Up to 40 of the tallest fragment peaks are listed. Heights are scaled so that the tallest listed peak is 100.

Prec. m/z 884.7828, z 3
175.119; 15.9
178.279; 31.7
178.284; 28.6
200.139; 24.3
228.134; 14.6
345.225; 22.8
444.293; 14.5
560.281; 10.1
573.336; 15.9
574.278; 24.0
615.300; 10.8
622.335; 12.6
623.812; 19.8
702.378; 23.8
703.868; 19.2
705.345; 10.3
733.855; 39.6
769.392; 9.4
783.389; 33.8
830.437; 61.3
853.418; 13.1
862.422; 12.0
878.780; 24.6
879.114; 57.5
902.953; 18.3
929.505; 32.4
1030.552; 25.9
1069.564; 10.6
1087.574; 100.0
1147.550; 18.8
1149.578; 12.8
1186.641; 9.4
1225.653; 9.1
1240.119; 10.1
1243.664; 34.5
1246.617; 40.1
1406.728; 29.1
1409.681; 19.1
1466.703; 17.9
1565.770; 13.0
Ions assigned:
- 1087.57: y10
- 830.44: y7
- 879.11: parent-NH3+++
- 1246.62: b11
- 733.86: b13++
- 1243.66: y12
- 783.39: b14++
- 929.51: y8
- 1406.73: y13
- 1030.55: y9
- 878.78: parent-H2O+++
- 200.14: a2
- 574.28: b10++
- 702.38: y6
- 345.23: y3
- 623.81: b11++
- 703.87: y13++
- 1409.68: b12
- 1147.55: b10
- 902.95: b17-H2O++
- 1466.70: b13
- 175.12: y1
- 573.34: y5
- 228.13: b2
- 444.29: y4
- 853.42: b16-H2O++
- 1565.77: b14
- 622.34: y12++
- 862.42: b16++
- 615.30: b11-NH3++
- 1069.56: y10-H2O
- 705.35: b12++
- 1186.64: y11
- 1225.65: y12-H2O
Candidates, best first:
1. NLQNTDHPNIVYGVGTVQEEVGLR: confident, 99%
PTMs: none
Calculated monoisotopic mass: 2651.3303 Da
Bond coverage: 14 of 23
Protein: Putative aminopeptidase YsdC (ysdC, P94521)
Taxon: Bacillus subtilis

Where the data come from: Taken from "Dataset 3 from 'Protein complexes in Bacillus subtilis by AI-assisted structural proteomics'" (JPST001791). The sample material stems from Bacillus subtilis subsp. subtilis str. 168. Enzyme: trypsin. Data were collected on Orbitrap Fusion Lumos.